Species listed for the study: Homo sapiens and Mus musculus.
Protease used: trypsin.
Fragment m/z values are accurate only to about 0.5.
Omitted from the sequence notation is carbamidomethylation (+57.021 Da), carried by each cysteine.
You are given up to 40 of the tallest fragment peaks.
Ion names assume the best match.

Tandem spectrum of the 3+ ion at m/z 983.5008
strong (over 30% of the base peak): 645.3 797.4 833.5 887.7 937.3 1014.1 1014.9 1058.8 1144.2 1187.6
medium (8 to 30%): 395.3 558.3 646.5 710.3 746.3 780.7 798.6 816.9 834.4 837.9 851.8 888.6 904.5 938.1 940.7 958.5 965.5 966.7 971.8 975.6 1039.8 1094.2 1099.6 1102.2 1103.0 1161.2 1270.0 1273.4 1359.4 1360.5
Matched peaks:
mz,ion
395.3,y(3) +YGR
558.3,y(4) +Y
645.3,y(5) +S
746.3,y(6) +T
833.5,y(7) +S
904.5,y(8) +A
975.6,y(9) +A
710.3,b(16)^2+
816.9,b(19)^2+ +AAA
887.7,b(21)^2+ +AA
937.3,b(22)^2+ +V
1058.8,b(25)^2+ +TAA
1102.2,b(26)^2+ +S
1359.4,b(30)^2+
958.5,y(9)-17
1014.1,b(24)-18^2+
646.5,y(5) isotope
834.4,y(7) isotope
Potential peptides: {"[Carbamyl]-HLLPTSGAAATAAAAAAAAAAVTAASTSYYGR": 0.35, "another sequence or form": 0.65}